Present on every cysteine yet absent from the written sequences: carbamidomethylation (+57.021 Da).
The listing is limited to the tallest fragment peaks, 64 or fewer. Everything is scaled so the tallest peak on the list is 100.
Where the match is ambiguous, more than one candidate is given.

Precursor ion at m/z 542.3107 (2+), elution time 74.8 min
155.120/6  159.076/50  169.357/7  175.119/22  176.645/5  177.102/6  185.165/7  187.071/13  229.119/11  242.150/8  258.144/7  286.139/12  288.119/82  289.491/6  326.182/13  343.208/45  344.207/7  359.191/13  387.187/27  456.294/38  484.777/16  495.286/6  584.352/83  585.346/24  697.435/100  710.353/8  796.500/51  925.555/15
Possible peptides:
1. TGQ(+0.98)VIQIPAR (99%)
Matched intensity: 83%; Bond coverage: 7 of 9; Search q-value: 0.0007; From protein: HU family DNA-binding protein (ENJ61_09085, A0A7C5QMK4); Protein positions: 65-74
Fragment annotation: y6 (697.435), y5 (584.352), b3 (288.119), y7 (796.500), b2 (159.076), y3 (343.208), y4 (456.294), b4 (387.187), y1 (175.119), a4 (359.191), int(GQ(+0.98)) (187.071), y3-NH3 (326.182), int(GQ(+0.98)V) (286.139), int(Q(+0.98)V) (229.119), int(IQ) (242.150)

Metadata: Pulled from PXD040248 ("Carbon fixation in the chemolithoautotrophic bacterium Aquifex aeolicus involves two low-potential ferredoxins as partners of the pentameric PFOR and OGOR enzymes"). Species sampled: Aquifex aeolicus. The sample: strain: VF5; material: cells; medium: SME mineral medium with H2/CO2 and thiosulfate; time: late exponential phase; extract: soluble fraction. The sample was digested using trypsin. Tandem mass spectra were obtained on Q Exactive by means of HCD fragmentation.